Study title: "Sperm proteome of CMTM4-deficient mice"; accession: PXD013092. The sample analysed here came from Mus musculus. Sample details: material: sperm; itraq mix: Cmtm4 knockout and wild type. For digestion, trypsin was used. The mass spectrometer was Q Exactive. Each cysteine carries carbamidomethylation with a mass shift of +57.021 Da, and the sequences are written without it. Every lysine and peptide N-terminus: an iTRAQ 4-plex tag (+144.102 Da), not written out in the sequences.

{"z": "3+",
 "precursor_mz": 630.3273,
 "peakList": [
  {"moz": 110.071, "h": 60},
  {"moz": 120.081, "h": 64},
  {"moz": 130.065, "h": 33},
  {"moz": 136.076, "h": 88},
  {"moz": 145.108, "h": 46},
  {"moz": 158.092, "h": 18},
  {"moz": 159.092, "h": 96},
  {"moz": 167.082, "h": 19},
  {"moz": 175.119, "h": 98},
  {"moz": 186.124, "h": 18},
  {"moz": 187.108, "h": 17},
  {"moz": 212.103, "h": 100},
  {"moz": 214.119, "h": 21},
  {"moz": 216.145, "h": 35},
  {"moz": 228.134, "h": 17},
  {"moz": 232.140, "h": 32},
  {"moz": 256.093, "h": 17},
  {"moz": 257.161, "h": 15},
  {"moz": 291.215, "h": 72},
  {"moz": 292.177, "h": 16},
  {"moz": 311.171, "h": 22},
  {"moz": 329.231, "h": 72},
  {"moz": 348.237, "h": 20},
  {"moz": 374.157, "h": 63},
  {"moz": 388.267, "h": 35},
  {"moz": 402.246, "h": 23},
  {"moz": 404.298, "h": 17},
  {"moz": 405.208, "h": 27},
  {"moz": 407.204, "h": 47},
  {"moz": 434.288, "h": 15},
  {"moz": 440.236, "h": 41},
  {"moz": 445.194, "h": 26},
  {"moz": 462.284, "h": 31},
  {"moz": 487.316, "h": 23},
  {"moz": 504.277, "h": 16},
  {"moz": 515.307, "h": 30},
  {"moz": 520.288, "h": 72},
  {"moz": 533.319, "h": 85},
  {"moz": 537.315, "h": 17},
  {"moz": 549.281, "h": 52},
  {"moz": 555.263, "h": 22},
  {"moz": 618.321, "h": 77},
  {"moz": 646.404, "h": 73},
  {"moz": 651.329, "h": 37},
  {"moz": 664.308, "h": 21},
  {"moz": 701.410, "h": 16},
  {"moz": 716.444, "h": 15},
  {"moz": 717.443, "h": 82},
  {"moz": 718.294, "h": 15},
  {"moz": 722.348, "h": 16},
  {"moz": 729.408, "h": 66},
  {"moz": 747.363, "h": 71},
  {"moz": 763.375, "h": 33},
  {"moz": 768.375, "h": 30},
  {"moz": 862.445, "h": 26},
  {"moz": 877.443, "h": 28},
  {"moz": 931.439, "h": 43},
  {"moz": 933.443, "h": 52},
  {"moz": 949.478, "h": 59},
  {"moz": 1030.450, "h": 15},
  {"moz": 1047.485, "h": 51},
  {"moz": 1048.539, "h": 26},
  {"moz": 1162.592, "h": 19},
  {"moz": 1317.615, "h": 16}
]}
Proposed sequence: AIWN[+0.9840]VINWENVTER 98%
Chemical formula: C83[13C]3H129N22[15N]O25
Monoisotopic mass: 1887.9601 Da
Explained intensity: 32%
Backbone bonds with an ion: 11 of 13
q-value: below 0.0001
Taxon: Mus musculus
Precursor neutral mass: 1887.960 Da
Order taken from the database: N4-V5, T12-E13
Interpreted peaks:
y1	175.119
imm W	159.092
y5	618.321
b2	329.231
y6	747.363
b5	729.408
y7	933.443
y8	1047.485
intact tag	145.108
b1	216.145
b3	515.307
y3	405.208
a3	487.316
y1-NH3	158.092
y4	504.277
a5	701.410
y8-NH3	1030.450